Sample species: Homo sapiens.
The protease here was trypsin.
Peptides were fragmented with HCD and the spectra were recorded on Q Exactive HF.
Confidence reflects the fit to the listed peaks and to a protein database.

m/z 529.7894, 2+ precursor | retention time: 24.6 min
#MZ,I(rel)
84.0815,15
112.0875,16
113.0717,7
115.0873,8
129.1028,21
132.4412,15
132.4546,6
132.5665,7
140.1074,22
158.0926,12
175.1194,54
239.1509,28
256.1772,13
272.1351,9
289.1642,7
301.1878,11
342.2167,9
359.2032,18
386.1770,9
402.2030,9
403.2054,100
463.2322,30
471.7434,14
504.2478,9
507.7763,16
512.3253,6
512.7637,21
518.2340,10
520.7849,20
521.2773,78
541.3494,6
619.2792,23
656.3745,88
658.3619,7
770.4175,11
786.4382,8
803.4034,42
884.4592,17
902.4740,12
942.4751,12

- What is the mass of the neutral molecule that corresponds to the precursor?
  Computed: 1057.564 Da. Method: (m/z − 1.00728) × 2.

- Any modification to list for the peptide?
  Modified: yes (propionylation on K3).

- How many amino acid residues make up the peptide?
  It has 8 residues.

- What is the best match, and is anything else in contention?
  - VRK[+56.0262]TDNNR (probable, 90%)

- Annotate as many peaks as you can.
  175.1194 y1, 289.1642 y2, 403.2054 y3, 518.2340 y4, 619.2792 y5, 803.4034 y6, 402.2030 y6++, 256.1772 b2, 541.3494 b4, 656.3745 b5, 770.4175 b6, 884.4592 b7, 158.0926 y1-NH3, 272.1351 y2-NH3, 386.1770 y3-NH3, 942.4751 y7-NH3, 471.7434 y7-NH3++, 239.1509 b2-NH3, 520.7849 p-H2O++, 521.2773 p-NH3++, 112.0875 R-NH3 immonium